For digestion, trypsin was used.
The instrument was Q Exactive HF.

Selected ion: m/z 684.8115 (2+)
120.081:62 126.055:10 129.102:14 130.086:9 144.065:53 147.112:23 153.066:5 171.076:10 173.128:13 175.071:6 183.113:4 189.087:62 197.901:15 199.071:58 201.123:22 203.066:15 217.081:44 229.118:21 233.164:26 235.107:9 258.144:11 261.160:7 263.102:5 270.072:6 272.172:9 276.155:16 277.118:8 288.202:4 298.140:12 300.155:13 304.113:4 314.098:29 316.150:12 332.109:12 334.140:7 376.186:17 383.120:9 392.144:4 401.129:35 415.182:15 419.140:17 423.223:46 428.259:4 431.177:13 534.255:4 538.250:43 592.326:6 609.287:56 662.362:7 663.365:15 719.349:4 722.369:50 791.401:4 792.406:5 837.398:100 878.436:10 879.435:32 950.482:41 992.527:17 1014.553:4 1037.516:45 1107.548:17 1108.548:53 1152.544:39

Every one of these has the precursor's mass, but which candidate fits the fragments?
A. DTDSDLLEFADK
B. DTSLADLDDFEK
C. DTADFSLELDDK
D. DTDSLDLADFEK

Which one? D, DTDSLDLADFEK. Ion matches (b and y): 9 for A, 7 for B, 3 for C and 13 for D.

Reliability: 99%
Fragment assignments: y1 (147.112) | y2 (276.155) | y3 (423.223) | y4 (538.250) | y5 (609.287) | y6 (722.369) | y7 (837.398) | y8 (950.482) | y9 (1037.516) | y10 (1152.544) | b2 (217.081) | b3 (332.109) | b4 (419.140) | y1-H2O (129.102) | y1-NH3 (130.086) | y2-H2O (258.144) | b2-H2O (199.071) | b3-H2O (314.098) | b4-H2O (401.129) | a2 (189.087) | a3 (304.113) | SL-CO internal (173.128) | DS-CO internal (175.071) | SL-H2O internal (183.113) | SL internal (201.123) | DS internal (203.066) | LD internal (229.118) | DF-CO internal (235.107) | DF internal (263.102) | FE internal (277.118) | DSL-H2O internal (298.140) | DLA internal (300.155) | DSL internal (316.150) | ADF internal (334.140) | DFE internal (392.144) | DLAD internal (415.182) | DSLD internal (431.177) | Imm-F (120.081)
Further peaks fit a co-eluting peptide: FLDLSEAYGVPR (2+), giving b2 (261.160) | y2 (272.172) | b3 (376.186) | y4 (428.259) | y6 (662.362) | y7 (791.401) | y8 (878.436)